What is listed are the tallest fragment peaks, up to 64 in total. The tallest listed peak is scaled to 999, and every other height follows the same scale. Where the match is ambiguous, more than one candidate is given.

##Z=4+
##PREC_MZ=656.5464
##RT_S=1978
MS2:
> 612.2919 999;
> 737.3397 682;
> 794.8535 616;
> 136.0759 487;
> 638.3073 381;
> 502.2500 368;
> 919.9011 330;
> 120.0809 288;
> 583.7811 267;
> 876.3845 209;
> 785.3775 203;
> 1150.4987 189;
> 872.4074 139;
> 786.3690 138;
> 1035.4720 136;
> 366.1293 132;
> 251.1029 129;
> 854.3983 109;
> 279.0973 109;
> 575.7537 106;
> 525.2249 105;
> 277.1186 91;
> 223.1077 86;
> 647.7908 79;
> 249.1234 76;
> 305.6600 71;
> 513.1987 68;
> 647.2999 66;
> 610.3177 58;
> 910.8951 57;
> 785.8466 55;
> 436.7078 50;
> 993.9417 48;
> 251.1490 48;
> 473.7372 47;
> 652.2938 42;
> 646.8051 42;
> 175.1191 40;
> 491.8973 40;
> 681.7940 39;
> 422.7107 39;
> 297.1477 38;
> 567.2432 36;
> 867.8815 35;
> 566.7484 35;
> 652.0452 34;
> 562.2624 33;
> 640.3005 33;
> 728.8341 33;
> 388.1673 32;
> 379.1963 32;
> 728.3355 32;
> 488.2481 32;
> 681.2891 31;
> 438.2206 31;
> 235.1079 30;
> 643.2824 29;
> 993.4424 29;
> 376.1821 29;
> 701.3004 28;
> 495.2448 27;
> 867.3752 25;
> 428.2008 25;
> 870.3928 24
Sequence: LHC[Carbamidomethyl]NIFSYDYSGYGASSGRPSER, 99%
Modifications: carbamidomethylation on C3; Elemental formula: C113H163N33O38S; Bonds covered: 14 of 22; Order taken from the database: L1-H2, C3-N4, Y10-S11, S16-R19, P20-E22
What each peak is:
* 120.0809 = F immonium
* 136.0759 = Y immonium
* 175.1191 = y1
* 223.1077 = internal-SY-CO
* 235.1079 = internal-FS
* 251.1029 = internal-SY
* 251.1490 = b2
* 279.0973 = internal-YD
* 366.1293 = internal-SYD
* 388.1673 = internal-C[Carbamidomethyl]NI
* 436.7078 = b7^2+
* 438.2206 = y8^2+
* 473.7372 = y9^2+
* 488.2481 = y4
* 491.8973 = y14^3+
* 502.2500 = y10^2+
* 513.1987 = internal-FSYD
* 525.2249 = b4
* 566.7484 = b9-H2O^2+
* 567.2432 = b9-NH3^2+
* 575.7537 = b9^2+
* 583.7811 = y11^2+
* 610.3177 = a5
* 612.2919 = y12^2+
* 638.3073 = b5
* 646.8051 = y13-H2O^2+
* 647.2999 = y13-NH3^2+
* 652.0452 = prec-H2O^4+
* 652.2938 = prec-NH3^4+
* 728.3355 = y14-H2O^2+
* 728.8341 = y14-H2O^2+ 13C
* 737.3397 = y14^2+
* 785.3775 = b6
* 785.8466 = y15-H2O^2+
* 794.8535 = y15^2+
* 854.3983 = b7-H2O
* 867.3752 = y16-H2O^2+
* 867.8815 = y16-H2O^2+ 13C
* 872.4074 = b7
* 876.3845 = y16^2+
* 910.8951 = y17-H2O^2+
* 919.9011 = y17^2+
* 993.4424 = y18^2+
* 993.9417 = y18^2+ 13C
* 1035.4720 = b8
* 1150.4987 = b9

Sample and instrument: Experimental condition: run type: standard. MS2 fragmentation method: HCD. No biological sample was used; the peptides were synthesised.